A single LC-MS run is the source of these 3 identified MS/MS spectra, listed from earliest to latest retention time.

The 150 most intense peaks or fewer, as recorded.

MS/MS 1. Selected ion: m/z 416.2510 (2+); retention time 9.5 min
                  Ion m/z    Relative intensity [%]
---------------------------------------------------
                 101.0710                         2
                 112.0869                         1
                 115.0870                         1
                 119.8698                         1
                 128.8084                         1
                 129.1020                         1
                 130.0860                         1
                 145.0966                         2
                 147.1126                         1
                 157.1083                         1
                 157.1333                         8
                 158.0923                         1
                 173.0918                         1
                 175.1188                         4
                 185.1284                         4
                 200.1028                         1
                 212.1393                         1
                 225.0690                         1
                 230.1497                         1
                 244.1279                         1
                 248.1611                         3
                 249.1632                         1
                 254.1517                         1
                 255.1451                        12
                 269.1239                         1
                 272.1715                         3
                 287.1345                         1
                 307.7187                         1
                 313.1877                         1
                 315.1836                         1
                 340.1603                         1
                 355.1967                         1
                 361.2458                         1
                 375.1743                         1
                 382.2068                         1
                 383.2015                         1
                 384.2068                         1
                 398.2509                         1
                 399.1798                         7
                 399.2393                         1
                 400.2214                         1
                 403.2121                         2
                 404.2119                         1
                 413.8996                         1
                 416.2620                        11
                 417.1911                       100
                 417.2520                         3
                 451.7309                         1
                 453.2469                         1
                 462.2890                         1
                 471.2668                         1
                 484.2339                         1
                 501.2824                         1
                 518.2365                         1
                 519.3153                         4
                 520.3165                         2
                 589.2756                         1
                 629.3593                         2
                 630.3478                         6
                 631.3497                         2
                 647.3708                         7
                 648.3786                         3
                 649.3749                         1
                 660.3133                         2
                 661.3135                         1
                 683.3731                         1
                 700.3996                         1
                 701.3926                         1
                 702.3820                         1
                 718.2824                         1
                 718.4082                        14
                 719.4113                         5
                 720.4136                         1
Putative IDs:
- IAQGTLTK: 0.99
Interpreted peaks:
imm(Q): 101.0710
y1-H2O: 129.1020
y1-NH3: 130.0860
y1: 147.1126
a2: 157.1333
b2: 185.1284
AQ internal: 200.1028
y2-H2O: 230.1497
y2: 248.1611
y2 iso1: 249.1632
QGT-H2O internal: 269.1239
QGT internal: 287.1345
b3: 313.1877
y6-H2O 2+: 315.1836
y3: 361.2458
QGTL internal: 400.2214
b5-H2O: 453.2469
y4: 462.2890
y5: 519.3153
y5 iso1: 520.3165
y6-H2O: 629.3593
y6-NH3: 630.3478
y6-NH3 iso1: 631.3497
y6: 647.3708
y6 iso1: 648.3786
y7-H2O: 700.3996
y7-NH3: 701.3926
y7: 718.4082
y7 iso1: 719.4113
y7 iso2: 720.4136
Apparently also in the isolation window: TAAADPMR, charge 2, m/z 416.70; its peaks: b2 173.0918, y1 175.1188, b3 244.1279, y3 403.2121, y4 518.2365, y5 589.2756, y6 660.3133

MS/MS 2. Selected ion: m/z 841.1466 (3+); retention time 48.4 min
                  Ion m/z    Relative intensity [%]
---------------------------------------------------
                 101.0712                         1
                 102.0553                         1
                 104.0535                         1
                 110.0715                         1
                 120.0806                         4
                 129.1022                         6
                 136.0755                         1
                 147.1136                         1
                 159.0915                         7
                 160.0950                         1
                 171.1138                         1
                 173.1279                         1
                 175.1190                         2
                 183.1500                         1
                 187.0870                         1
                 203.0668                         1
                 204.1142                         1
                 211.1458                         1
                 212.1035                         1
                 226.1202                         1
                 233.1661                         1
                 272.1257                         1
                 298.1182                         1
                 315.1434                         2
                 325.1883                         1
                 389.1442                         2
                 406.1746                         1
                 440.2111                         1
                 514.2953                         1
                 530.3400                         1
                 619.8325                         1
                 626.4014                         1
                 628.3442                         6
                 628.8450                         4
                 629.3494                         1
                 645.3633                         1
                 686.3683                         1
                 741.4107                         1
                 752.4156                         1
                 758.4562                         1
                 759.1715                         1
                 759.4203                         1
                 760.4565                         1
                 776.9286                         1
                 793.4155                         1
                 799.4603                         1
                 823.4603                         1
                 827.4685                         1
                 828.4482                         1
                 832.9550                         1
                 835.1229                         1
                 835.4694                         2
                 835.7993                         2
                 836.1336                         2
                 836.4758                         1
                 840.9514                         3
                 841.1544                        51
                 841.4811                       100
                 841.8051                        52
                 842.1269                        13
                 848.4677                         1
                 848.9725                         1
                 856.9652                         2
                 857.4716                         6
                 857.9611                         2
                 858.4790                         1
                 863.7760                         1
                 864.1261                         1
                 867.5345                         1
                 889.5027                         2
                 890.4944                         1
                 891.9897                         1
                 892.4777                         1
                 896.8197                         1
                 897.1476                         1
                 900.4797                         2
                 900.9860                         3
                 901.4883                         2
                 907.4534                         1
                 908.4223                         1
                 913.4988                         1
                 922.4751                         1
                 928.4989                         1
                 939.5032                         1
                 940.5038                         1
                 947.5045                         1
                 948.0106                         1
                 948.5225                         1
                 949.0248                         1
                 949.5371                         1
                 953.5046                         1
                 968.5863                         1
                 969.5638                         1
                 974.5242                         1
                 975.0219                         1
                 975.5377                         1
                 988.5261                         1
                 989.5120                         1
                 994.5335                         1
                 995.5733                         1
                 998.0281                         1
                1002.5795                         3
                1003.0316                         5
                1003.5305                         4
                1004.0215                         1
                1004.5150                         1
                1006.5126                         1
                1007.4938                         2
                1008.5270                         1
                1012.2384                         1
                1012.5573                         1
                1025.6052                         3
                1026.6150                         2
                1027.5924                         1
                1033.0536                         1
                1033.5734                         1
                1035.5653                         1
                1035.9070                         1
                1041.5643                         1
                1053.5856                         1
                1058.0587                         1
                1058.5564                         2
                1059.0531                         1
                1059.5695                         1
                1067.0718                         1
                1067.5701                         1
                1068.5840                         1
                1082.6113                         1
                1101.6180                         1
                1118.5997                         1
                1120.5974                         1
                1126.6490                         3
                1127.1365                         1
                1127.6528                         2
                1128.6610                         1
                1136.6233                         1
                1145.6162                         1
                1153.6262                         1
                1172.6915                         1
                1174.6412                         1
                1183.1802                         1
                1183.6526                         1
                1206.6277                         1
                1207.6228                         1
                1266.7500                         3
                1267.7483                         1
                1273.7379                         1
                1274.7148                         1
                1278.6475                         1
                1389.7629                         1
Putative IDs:
- RLPVFREELDAISQGLAPLLQR: 0.90
Interpreted peaks:
imm(Q): 101.0712
imm(E): 102.0553
imm(F): 120.0806
y1: 175.1190
b8 2+: 514.2953
b10-NH3 2+: 619.8325
y5: 626.4014
b10 2+: 628.3442
b10 2+ iso1: 628.8450
b10 2+ iso2: 629.3494
p-NH3 3+: 835.4694
p-NH3 3+ iso1: 835.7993
p-NH3 3+ iso2: 836.1336
y8: 867.5345
b17-H2O 2+: 939.5032
b17 2+: 948.5225
b17 2+ iso1: 949.0248
b18-NH3 2+: 988.5261
b19 2+: 1053.5856
y10: 1082.6113
b20-NH3 2+: 1101.6180
y21-NH3 2+: 1174.6412
y21 2+: 1183.1802
y12: 1266.7500
y12 iso1: 1267.7483
Apparently also in the isolation window: SDWQGFSPLNDFTGPLLDNLKR, charge 3, m/z 840.76; its peaks: b2 203.0668, b3 389.1442, y4 530.3400, y6 758.4562, y8 968.5863, y9 1025.6052

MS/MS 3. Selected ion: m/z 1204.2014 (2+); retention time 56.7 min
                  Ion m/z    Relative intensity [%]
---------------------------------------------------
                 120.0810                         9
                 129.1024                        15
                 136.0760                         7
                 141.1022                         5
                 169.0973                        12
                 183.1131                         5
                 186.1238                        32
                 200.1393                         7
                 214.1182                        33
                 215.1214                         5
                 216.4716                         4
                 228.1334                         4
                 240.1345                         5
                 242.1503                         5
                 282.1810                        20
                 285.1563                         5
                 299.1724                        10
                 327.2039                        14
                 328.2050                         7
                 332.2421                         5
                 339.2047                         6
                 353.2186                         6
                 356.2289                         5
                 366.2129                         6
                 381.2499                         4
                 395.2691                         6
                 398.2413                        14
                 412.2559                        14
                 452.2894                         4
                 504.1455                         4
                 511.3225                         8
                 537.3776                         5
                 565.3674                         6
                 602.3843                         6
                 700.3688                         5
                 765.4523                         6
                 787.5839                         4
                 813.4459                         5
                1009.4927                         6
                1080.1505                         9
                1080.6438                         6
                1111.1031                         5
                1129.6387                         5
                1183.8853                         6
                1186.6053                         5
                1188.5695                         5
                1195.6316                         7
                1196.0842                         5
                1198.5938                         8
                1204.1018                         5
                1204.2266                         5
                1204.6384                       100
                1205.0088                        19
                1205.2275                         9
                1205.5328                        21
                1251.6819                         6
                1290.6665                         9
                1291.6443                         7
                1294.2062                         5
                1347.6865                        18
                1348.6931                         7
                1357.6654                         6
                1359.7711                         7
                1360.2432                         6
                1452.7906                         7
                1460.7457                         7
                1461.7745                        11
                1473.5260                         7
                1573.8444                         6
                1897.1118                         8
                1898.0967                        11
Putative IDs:
- VAVGALPLILLGGAWYLAGPQTAR: 0.90
Interpreted peaks:
imm(Y): 136.0760
b4: 327.2039
b4 iso1: 328.2050
b5: 398.2413
b6: 511.3225
y7: 700.3688
y8: 813.4459
y12: 1290.6665
y13: 1347.6865
y13 iso1: 1348.6931
y14: 1460.7457
y15: 1573.8444

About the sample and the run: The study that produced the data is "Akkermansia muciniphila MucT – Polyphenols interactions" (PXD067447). The material is from Akkermansia muciniphila ATCC BAA-835. Sample conditions: strain: MucT (ATCC BAA-835); material: cells; medium: basal medium; treatment: vehicle control; time: 21 h. The sample was digested using trypsin. The fragmentation method was HCD, and the measurements were made on Orbitrap Exploris 480.